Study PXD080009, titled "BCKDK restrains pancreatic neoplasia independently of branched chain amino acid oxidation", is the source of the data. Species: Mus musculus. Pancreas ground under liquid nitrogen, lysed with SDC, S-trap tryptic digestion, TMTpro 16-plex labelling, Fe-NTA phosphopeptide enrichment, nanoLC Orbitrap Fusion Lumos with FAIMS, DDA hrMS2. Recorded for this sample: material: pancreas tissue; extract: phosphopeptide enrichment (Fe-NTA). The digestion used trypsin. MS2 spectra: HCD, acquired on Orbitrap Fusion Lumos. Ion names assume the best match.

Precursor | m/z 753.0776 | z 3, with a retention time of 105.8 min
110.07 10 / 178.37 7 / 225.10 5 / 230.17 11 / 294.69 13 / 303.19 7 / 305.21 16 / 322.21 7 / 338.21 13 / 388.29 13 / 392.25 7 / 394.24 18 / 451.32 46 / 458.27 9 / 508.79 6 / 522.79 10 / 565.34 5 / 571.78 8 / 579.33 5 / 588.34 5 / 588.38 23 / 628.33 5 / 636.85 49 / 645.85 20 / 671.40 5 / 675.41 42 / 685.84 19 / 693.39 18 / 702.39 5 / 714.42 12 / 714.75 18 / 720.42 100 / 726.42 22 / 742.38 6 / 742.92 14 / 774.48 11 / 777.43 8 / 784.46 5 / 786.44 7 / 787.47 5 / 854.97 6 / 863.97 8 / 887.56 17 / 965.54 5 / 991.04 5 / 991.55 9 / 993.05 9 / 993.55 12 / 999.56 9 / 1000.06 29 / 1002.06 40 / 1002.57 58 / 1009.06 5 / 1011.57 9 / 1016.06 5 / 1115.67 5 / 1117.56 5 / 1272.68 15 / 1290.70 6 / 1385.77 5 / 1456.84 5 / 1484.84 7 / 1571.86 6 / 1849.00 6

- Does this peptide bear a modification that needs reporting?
  Yes, the peptide is modified: a TMTpro tag on the N-terminus, phosphorylation on S5 and a TMTpro tag on K14.

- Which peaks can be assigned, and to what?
  451.32 = y1 +K[TMTpro] | 588.38 = y2 +H | 294.69 = y2²⁺ | 675.41 = y3 +S | 338.21 = y3²⁺ | 774.48 = y4 +V | 887.56 = y5 +L | 1115.67 = y7 +LD | 392.25 = b1 +[TMTpro]-S | 303.19 = b3²⁺ +GR | 571.78 = b7²⁺ | 685.84 = b9²⁺ +LD | 742.38 = b10²⁺ +L | 588.34 = b3-NH3 | 787.47 = b5-H3PO4 | 394.24 = b5-H3PO4²⁺ | 458.27 = b6-H3PO4²⁺ | 522.79 = b7-H3PO4²⁺ | 579.33 = b8-H3PO4²⁺ | 1272.68 = b9-H3PO4 | 636.85 = b9-H3PO4²⁺ | 1385.77 = b10-H3PO4 | 693.39 = b10-H3PO4²⁺ | 1484.84 = b11-H3PO4 | 742.92 = b11-H3PO4²⁺ | 1571.86 = b12-H3PO4 | 786.44 = b12-H3PO4²⁺ | 854.97 = b13-H3PO4²⁺ | 720.42 = p-H3PO4³⁺ | 225.10 = SH internal | 110.07 = H immonium | 305.21 = whole tag

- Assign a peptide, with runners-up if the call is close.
  [TMTpro]-SGRLS[Phospho]QELDLVSHK[TMTpro] (confidence 99%)

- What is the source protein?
  Nucleobindin-2 (Nucb2, P81117), residues 85 to 98.

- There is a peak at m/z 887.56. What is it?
  The ion y5 gives the peak at m/z 887.56; it corresponds to the last 5 residues (LVSHK), charge 1+.